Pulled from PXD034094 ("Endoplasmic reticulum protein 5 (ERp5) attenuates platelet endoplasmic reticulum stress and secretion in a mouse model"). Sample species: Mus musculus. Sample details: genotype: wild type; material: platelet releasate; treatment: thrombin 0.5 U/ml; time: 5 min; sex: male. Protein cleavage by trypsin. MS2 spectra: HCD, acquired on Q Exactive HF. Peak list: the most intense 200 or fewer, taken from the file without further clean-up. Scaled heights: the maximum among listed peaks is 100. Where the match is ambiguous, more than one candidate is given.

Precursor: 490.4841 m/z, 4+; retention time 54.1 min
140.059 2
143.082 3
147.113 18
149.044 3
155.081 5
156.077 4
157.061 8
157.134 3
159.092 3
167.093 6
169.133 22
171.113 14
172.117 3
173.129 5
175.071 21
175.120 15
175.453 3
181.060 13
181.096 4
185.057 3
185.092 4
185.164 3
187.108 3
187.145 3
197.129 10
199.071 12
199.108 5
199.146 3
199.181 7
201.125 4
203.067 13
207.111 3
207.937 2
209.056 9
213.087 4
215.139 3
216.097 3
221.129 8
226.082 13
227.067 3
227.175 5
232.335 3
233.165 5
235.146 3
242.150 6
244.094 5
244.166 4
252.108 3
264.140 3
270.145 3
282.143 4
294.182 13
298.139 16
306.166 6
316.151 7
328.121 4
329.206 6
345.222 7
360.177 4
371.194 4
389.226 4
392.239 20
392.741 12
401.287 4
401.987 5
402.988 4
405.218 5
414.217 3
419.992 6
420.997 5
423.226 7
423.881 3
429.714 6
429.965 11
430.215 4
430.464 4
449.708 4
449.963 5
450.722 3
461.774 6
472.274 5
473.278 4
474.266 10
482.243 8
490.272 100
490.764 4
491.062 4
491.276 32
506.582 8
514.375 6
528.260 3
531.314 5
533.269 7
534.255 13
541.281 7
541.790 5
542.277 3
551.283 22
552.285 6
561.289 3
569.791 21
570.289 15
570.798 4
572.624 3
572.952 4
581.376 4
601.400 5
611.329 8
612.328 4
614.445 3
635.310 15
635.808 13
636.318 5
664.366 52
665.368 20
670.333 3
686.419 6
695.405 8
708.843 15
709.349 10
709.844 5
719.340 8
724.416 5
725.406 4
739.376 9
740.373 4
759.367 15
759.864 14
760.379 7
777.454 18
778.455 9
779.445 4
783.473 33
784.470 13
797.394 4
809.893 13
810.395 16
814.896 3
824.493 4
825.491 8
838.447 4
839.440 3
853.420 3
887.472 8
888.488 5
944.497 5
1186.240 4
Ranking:
- ENPTTFMGH[+57.0215]YLHEVAR	0.75
- something unlisted	0.25
Observed mass: 1957.907 Da
Explained peaks:
175.120: y1
216.097: a2
226.082: b2-H2O
227.067: b2-NH3
244.094: b2
306.166: y5(2+)
345.222: y3
423.881: y10(3+)
429.714: y14(4+)
429.965: y14(4+)+i
430.215: y14(4+)+2i
430.464: y14(4+)+3i
474.266: y4
506.582: y12(3+)
528.260: int(GH[+57.0215]YL)
541.281: y8(2+)
561.289: y9-NH3(2+)
569.791: y9(2+)
570.289: y9(2+)+i
572.624: y14(3+)
611.329: y5
612.328: y5+i
635.310: y10(2+)
635.808: y10(2+)+i
708.843: y11(2+)
709.349: y11(2+)+i
724.416: y6
759.367: y12(2+)
759.864: y12(2+)+i
809.893: y13(2+)
810.395: y13(2+)+i
887.472: y7